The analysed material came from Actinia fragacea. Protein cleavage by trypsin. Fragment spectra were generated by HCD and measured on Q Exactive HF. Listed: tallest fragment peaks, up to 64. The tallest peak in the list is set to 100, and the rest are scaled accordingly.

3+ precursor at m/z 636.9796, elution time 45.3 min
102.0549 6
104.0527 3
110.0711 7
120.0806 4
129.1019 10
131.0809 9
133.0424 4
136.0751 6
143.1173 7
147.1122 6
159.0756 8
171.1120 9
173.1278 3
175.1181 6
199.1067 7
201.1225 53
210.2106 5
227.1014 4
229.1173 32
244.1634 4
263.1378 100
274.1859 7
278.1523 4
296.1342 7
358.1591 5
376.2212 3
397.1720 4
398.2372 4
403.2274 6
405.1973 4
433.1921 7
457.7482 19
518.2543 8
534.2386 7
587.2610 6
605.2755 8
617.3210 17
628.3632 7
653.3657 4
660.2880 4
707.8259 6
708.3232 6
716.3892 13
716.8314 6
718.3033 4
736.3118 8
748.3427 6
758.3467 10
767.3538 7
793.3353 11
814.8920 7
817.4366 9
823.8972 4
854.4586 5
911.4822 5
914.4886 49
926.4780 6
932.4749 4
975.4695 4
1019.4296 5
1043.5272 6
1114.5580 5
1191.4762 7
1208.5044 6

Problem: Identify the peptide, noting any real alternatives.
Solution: TGHHTAMGPEGDKLTLPF - 0.99

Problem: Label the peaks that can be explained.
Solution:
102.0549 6 imm E
104.0527 3 imm M
110.0711 7 imm H
120.0806 4 imm F
129.1019 10 none
131.0809 9 a_2
133.0424 4 none
136.0751 6 none
143.1173 7 none
147.1122 6 none
159.0756 8 b_2
171.1120 9 none
173.1278 3 none
175.1181 6 none
199.1067 7 internal PE-CO
201.1225 53 none
210.2106 5 none
227.1014 4 internal PE
229.1173 32 none
244.1634 4 none
263.1378 100 y_2
274.1859 7 none
278.1523 4 none
296.1342 7 b_3
358.1591 5 none
376.2212 3 y_3
397.1720 4 b_8++
398.2372 4 none
403.2274 6 none
405.1973 4 a_4
433.1921 7 b_4
457.7482 19 none
518.2543 8 none
534.2386 7 b_5
587.2610 6 b_6-H2O
605.2755 8 b_6
617.3210 17 none
628.3632 7 none
653.3657 4 none
660.2880 4 b_13++
707.8259 6 b_14-H2O++
708.3232 6 b_14-NH3++
716.3892 13 none
716.8314 6 b_14++
718.3033 4 b_7-H2O
736.3118 8 b_7
748.3427 6 none
758.3467 10 b_15-H2O++
767.3538 7 b_15++
793.3353 11 b_8
814.8920 7 b_16-H2O++
817.4366 9 none
823.8972 4 b_16++
854.4586 5 none
911.4822 5 none
914.4886 49 none
926.4780 6 none
932.4749 4 none
975.4695 4 none
1019.4296 5 b_10
1043.5272 6 none
1114.5580 5 none
1191.4762 7 b_12
1208.5044 6 none

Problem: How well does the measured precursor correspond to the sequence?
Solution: The m/z calculates to 636.9806, so the error is -1.6 ppm.

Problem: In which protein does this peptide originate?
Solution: Acidic mammalian chitinase-like (LOC116305530, A0A6P8IZG9, Actinia tenebrosa), residues 225 to 242; number of other genes with the same peptide: 1.